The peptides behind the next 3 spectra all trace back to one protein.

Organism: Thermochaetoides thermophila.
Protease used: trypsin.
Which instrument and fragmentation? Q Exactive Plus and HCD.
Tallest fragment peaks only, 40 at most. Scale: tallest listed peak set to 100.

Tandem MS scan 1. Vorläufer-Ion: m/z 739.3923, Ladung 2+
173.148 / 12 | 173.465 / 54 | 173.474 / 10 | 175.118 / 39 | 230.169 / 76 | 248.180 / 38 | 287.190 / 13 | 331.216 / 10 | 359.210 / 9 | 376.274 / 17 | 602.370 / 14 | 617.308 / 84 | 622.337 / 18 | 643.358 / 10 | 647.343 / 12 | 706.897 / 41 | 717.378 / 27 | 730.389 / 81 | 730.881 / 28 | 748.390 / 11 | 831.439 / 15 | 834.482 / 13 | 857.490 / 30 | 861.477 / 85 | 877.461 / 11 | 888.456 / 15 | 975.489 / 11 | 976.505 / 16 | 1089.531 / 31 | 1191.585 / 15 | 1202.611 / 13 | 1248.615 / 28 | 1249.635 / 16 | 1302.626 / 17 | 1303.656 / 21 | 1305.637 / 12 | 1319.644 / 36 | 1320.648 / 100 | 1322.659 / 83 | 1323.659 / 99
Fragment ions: 175.118 = y1 +R; 647.343 = y6; 748.390 = y7 +T; 861.477 = y8 +L; 976.505 = y9 +D; 1191.585 = y12 +GSA; 287.190 = b1 +(tmt)-G; 617.308 = b5; 730.389 = b6 +L; 831.439 = b7 +T; 888.456 = b8 +G; 975.489 = b9 +S; 1089.531 = b10 +N; 1202.611 = b11 +L; 1303.656 = b12 +T; 730.881 = precursor-NH3 2+; 230.169 = intact tag
Possible peptides:
1. (tmt)-GGSADLTGSNLTR | very high

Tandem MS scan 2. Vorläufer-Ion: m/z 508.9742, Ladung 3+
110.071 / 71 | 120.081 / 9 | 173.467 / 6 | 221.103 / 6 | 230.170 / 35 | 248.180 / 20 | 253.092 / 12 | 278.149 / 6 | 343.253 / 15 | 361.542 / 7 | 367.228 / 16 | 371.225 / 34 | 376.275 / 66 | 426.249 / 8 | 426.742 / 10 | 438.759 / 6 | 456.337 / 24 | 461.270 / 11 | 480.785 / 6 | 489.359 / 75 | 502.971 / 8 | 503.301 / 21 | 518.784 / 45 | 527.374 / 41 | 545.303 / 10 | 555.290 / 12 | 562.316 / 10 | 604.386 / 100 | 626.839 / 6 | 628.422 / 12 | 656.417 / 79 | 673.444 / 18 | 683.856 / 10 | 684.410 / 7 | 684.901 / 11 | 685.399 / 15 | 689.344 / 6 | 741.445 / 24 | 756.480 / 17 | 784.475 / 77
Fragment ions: 376.275 = y1 +K(tmt); 489.359 = y2 +I; 604.386 = y3 +N(deam); 741.445 = y4 +H; 371.225 = y4 2+; 343.253 = b1 +(tmt)-L; 456.337 = b2 +L; 527.374 = b3 +A; 656.417 = b4 +E; 784.475 = b5 +Q; 461.270 = b6 2+ +H; 518.784 = b7 2+ +N(deam); 426.742 = y5-NH3 2+; 628.422 = a4; 756.480 = a5; 502.971 = precursor-H2O 3+; 503.301 = precursor-NH3 3+; 253.092 = HN(deam) internal; 110.071 = immonium H; 230.170 = intact tag
Possible peptides:
1. (tmt)-LLAEQHN(deam)IK(tmt) | very high

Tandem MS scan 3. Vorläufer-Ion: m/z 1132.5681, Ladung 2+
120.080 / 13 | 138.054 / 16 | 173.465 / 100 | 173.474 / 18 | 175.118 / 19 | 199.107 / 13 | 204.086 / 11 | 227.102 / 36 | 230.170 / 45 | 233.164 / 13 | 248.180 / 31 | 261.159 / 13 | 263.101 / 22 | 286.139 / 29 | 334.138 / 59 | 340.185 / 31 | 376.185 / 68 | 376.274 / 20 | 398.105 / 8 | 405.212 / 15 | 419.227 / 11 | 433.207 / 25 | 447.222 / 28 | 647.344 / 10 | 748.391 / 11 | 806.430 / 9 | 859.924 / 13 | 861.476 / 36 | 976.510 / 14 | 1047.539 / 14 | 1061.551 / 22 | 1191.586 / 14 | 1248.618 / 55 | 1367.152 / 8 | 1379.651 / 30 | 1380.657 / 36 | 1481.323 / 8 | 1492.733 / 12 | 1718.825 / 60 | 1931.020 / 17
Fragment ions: 175.118 = y1 +R; 647.344 = y6; 748.391 = y7 +T; 861.476 = y8 +L; 976.510 = y9 +D; 1047.539 = y10 +A; 1191.586 = y12 +GS; 1248.618 = y13 +G; 1379.651 = y14 +M; 1492.733 = y15 +L; 1718.825 = y17 +PE; 859.924 = y17 2+; 261.159 = b2 +IF; 376.185 = b3 +D; 447.222 = b4 +A; 233.164 = a2; 419.227 = a4; 199.107 = PE-CO internal; 227.102 = PE internal; 263.101 = FD internal; 286.139 = DAV internal; 334.138 = FDA internal; 340.185 = PEL internal; 433.207 = FDAV internal; 120.080 = immonium F; 1380.657 = y14 isotope
Possible peptides:
1. IFDAVPELMGGSADLTGSNLTR | very high

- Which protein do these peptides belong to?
  Transketolase (CTHT_0066780, G0SGL7, Chaetomium thermophilum).

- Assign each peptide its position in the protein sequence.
  IFDAVPELMGGSADLTGSNLTR (369-390), GGSADLTGSNLTR (378-390), LLAEQHNIK (574-582).

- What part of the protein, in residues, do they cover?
  5% of the sequence (31 out of 686 residues).